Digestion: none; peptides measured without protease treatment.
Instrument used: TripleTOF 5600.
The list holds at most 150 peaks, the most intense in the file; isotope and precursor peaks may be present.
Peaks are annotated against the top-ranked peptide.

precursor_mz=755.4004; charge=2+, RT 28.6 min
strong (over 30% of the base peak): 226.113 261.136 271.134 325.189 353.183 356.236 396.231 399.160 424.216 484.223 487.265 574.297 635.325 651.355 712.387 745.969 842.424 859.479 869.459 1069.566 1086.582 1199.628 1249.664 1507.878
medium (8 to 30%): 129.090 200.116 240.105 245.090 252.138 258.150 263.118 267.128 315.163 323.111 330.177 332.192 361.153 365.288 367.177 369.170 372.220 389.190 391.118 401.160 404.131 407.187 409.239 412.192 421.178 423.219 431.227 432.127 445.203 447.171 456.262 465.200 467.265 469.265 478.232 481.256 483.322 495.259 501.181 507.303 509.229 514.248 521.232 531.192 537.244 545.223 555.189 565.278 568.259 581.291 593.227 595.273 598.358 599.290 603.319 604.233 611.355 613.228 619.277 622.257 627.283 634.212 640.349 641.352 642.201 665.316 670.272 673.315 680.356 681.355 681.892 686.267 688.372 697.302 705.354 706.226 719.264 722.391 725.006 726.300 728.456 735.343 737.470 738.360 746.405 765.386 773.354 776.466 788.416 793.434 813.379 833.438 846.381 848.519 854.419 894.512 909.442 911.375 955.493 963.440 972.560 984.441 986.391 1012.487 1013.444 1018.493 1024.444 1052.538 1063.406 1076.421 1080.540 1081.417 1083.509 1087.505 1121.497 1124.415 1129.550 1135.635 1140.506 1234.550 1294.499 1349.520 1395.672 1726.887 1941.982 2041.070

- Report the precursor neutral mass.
  The calculation (m/z − 1.00728) × 2 returns 1508.786 Da.

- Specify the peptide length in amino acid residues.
  A total of 15 residues.

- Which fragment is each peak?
  261.136 y2 | 574.297 y5 | 788.416 y7 | 859.479 y8 | 972.560 y9 | 1086.582 y10 | 240.105 b3 | 353.183 b4 | 424.216 b5 | 651.355 b7 | 722.391 b8 | 1135.635 b12 | 1249.664 b13 | 681.892 b14 2+ | 842.424 y8-NH3 | 955.493 y9-NH3 | 1069.566 y10-NH3 | 407.187 b5-NH3 | 521.232 b6-NH3 | 705.354 b8-NH3 | 325.189 a4 | 396.231 a5 | 746.405 precursor-H2O 2+

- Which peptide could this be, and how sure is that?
  1) (pyro)-QGALANIAVDKANLE (confidence 99%)

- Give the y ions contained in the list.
  y2, y5, y7, y8, y9 and y10.